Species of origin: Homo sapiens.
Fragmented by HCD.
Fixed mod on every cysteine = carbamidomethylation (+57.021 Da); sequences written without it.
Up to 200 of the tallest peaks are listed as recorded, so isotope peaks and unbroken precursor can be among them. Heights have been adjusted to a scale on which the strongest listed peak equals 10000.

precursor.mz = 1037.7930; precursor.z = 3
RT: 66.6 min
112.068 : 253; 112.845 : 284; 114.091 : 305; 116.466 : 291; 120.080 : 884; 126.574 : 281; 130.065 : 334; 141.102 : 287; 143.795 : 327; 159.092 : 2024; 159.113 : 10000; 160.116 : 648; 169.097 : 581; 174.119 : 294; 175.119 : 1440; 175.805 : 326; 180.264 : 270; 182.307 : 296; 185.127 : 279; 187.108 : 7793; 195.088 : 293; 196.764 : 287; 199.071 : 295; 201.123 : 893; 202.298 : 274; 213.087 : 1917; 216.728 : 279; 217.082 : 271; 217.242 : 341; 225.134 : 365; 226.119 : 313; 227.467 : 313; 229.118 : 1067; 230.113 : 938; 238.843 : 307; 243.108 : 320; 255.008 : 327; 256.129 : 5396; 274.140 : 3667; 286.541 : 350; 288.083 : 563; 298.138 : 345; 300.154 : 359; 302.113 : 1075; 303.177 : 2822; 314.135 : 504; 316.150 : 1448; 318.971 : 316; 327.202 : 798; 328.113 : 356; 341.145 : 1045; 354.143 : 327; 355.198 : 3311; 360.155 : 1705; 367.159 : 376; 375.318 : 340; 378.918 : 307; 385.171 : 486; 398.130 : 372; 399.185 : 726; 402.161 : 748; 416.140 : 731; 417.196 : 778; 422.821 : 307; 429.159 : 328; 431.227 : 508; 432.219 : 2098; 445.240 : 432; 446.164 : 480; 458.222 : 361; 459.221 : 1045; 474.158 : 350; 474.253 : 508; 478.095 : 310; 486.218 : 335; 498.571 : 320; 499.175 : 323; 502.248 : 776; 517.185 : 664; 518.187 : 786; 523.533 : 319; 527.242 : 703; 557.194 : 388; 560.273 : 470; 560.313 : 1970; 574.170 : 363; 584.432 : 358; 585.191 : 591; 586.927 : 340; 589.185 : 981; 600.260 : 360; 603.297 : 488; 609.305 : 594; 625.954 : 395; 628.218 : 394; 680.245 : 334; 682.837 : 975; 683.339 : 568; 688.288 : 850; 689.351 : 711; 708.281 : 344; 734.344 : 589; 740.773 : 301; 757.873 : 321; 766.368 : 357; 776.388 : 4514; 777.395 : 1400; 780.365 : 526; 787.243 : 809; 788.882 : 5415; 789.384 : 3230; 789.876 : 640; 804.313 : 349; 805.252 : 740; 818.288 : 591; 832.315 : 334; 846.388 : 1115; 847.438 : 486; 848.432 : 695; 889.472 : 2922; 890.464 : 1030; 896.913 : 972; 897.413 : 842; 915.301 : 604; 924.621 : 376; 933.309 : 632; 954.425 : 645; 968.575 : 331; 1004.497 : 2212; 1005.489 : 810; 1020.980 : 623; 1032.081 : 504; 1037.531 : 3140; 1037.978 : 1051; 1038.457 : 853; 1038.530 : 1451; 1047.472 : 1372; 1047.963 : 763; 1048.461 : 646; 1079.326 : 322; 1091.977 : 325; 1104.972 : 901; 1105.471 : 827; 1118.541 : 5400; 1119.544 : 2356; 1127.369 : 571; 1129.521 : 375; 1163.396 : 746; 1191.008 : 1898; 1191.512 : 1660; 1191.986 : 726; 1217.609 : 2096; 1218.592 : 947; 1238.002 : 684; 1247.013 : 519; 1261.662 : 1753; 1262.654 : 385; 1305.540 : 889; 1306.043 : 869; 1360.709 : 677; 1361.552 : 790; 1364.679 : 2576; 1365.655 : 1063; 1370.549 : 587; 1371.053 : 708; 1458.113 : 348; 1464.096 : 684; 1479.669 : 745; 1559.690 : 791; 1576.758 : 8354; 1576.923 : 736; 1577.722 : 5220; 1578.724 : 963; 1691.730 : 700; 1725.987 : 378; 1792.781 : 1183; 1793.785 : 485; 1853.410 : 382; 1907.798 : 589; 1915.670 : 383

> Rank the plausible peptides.
SVSVETQGDDWDTDPDFVNDISEKEQR
Assignment confidence: very strong

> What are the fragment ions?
{"120.08": "imm. F", "159.09": "imm. W", "159.11": "a2", "160.12": "a2 isotope", "169.10": "b2-H2O", "175.12": "y1", "187.11": "b2", "199.07": "int. DT-H2O", "201.12": "int. IS", "213.09": "int. DP", "217.08": "int. DT", "229.12": "int. VE", "230.11": "int. TQ", "256.13": "b3-H2O", "274.14": "b3", "288.08": "int. GDD", "298.14": "int. SVE-H2O", "302.11": "int. DW", "303.18": "y2", "314.14": "int. TDP", "316.15": "int. SVE", "328.11": "int. DPD", "355.20": "b4-H2O", "360.16": "int. PDF", "402.16": "int. TQGD", "416.14": "int. QGDD", "417.20": "int. SVET", "429.16": "int. DTDP", "432.22": "y3", "445.24": "y7++", "458.22": "int. VETQ", "459.22": "int. PDFV", "474.16": "int. GDDW", "474.25": "a5", "502.25": "b5", "518.19": "int. DWDT", "560.31": "y4", "603.30": "b6", "609.31": "y10++", "682.84": "y11++", "683.34": "y11++ isotope", "688.29": "int. PDFVND", "689.35": "y5", "776.39": "y6", "777.40": "y6 isotope", "780.37": "y13-NH3++", "788.88": "y13++", "789.38": "y13++ isotope", "846.39": "y14++", "889.47": "y7", "896.91": "y15++", "897.41": "y15++ isotope", "954.43": "y16++", "1004.50": "y8", "1047.47": "y17++", "1118.54": "y9", "1119.54": "y9 isotope", "1191.01": "y20++", "1191.51": "y20++ isotope", "1217.61": "y10", "1364.68": "y11", "1576.76": "y13"}

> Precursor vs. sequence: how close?
The theoretical m/z is 1037.7936, which gives an error of -0.5 ppm.

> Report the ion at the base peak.
Ion a2 is the peak at m/z 159.113: the first 2 residues (SV), charge 1+, minus CO.